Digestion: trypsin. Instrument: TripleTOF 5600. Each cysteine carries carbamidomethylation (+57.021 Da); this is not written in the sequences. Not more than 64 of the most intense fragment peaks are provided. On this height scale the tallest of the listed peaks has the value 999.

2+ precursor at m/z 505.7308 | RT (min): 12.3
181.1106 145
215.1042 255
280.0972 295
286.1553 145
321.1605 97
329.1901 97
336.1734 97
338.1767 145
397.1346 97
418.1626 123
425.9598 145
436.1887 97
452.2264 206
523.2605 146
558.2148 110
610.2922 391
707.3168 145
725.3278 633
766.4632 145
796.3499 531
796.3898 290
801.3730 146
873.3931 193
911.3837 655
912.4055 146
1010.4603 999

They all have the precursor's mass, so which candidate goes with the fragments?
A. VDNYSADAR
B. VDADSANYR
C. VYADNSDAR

VDADSANYR, candidate B.

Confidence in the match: 0.99
Peaks accounted for: b2 at 215.1042 | y2-NH3 at 321.1605 | y2 at 338.1767 | SANY internal at 436.1887 | y3 at 452.2264 | y4 at 523.2605 | y5 at 610.2922 | y6-H2O at 707.3168 | y6 at 725.3278 | y7 at 796.3499 | y8 at 911.3837 | prec at 1010.4603